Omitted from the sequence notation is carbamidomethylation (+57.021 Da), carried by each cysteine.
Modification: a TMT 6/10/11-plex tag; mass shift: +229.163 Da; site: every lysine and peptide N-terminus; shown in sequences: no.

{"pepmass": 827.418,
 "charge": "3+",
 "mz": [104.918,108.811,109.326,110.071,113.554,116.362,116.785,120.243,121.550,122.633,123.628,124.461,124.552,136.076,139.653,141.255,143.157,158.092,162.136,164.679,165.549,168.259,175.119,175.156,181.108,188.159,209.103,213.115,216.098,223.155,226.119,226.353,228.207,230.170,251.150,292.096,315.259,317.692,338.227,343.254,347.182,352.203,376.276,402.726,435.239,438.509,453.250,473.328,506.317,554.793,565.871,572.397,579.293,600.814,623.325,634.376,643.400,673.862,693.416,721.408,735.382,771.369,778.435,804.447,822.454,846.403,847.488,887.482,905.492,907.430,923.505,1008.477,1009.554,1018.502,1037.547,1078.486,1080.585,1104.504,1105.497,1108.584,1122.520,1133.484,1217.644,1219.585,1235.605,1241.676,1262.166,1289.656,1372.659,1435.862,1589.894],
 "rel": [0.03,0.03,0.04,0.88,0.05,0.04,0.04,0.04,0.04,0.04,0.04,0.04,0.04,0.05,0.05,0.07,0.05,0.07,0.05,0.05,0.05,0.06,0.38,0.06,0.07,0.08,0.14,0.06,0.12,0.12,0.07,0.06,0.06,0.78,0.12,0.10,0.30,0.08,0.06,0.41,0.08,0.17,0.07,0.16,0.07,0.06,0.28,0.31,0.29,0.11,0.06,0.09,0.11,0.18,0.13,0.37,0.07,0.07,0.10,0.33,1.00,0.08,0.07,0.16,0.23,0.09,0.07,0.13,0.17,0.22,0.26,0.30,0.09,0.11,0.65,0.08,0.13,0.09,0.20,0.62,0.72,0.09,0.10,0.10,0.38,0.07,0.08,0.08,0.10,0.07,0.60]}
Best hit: IYQSTTNAHINTGDGVGM(diox)ALR
Posterior probability: 85%
Alternatives: other - 15%
Mods: dioxidation on M18
Backbone bonds with an ion: 15 of 20
Precursor neutral mass: 2479.232 Da
Fragment ions:
| m/z | ion |
|---|---|
| 735.38 | y(7) |
| 110.07 | imm H |
| 230.17 | intact tag |
| 1122.52 | y(11) |
| 1037.55 | b(7) |
| 1108.58 | b(8) |
| 343.25 | b(1) |
| 1235.61 | y(12) |
| 175.12 | y(1) |
| 634.38 | b(3) |
| 721.41 | b(4) |
| 1008.48 | y(10) |
| 315.26 | a(1) |
| 506.32 | b(2) |
| 923.51 | b(6) |
| 822.45 | b(5) |
| 907.43 | y(9) |
| 1105.50 | y(11)-NH3 |
| 905.49 | b(6)-H2O |
| 804.45 | b(5)-H2O |
| 209.10 | AH internal |
| 1080.59 | a(8) |
| 623.33 | b(9)^2 |
| 216.10 | QS internal |
| 223.16 | HI-CO internal |
| 251.15 | HI internal |
| 579.29 | y(5) |
| 1372.66 | y(13) |
| 292.10 | GM(diox)A internal |
| 693.42 | a(4) |
| 1104.50 | y(11)-H2O |
| 1009.55 | a(7) |
| 181.11 | AH-CO internal |
| 158.09 | y(1)-NH3 |
| 136.08 | imm Y |

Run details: Peptides were produced with trypsin as the protease. Which instrument? Orbitrap Fusion Lumos.